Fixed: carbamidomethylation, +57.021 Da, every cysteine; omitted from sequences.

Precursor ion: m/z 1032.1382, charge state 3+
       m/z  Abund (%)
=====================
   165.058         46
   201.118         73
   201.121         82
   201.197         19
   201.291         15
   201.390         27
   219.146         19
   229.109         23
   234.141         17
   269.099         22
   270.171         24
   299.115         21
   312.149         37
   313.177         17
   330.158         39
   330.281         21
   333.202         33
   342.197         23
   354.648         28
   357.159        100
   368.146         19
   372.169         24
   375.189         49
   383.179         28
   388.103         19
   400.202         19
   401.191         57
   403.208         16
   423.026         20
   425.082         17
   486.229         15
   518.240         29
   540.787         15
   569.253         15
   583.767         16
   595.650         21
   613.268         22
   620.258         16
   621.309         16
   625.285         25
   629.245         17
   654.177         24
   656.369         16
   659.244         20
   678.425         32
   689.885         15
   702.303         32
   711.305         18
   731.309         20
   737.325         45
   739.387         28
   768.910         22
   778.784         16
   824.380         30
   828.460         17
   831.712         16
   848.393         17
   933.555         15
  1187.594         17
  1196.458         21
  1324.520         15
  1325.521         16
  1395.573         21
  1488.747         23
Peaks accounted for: a2+ 201.121, b4+ 401.191, int. NFL 375.189, y6+ 737.325, b3+ 330.158, b3-H2O+ 312.149, y3+ 333.202, y7+ 824.380, b4-H2O+ 383.179, b2+ 229.109, y10+ 1196.458, y12+ 1395.573, b10+ 1187.594, int. QIA 313.177, y2+ 234.141, b7+ 848.393, y11+ isotope 1325.521, y11+ 1324.520, b5-H2O+ 569.253
Proposed sequence: DITAWNFLPEIASQIAQEDQSTCE[+14.0157]VSK (prob. 0.40) or none of these (prob. 0.60)

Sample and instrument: Taxon: Gallus gallus. Serum proteins reduced with DTT, alkylated with iodoacetamide, trypsin-digested; nanoLC on C18 (30 min gradient) coupled to Bruker impact II Q-TOF, positive-mode CID MS/MS; each sample injected in triplicate. Recorded for this sample: strain: Hy-line Brown; material: serum; heat stress: chronic cyclic 27-35 °C; method: nanoLC-MS/MS Q-TOF positive mode. Digestion enzyme: trypsin.